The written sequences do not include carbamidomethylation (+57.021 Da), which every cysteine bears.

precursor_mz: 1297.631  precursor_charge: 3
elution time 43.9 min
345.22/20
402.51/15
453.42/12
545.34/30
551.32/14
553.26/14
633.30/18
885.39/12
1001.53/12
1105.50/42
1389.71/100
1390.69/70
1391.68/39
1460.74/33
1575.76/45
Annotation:
- 345.22: y3 +LGR
- 545.34: y5 +SI
- 1389.71: y12
- 1460.74: y13 +A
- 1575.76: y14 +D
- 1105.50: b9
- 553.26: b9^2
- 1001.53: b18^2
Match: MPEKAEQYQPLTASVSLQNSLDAPMEDCVISILGR
Probability correct: 60%

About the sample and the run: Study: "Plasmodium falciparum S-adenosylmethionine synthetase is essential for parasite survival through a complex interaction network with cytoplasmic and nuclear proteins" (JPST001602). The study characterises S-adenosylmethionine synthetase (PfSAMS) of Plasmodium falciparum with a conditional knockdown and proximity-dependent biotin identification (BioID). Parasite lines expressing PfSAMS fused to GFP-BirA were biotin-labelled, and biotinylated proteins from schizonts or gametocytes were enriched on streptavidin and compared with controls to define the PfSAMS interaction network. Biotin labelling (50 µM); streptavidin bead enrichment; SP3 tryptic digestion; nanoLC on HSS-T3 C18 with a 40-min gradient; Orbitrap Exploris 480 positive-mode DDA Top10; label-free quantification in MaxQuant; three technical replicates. The protease used was trypsin. The experiment used HCD for fragmentation.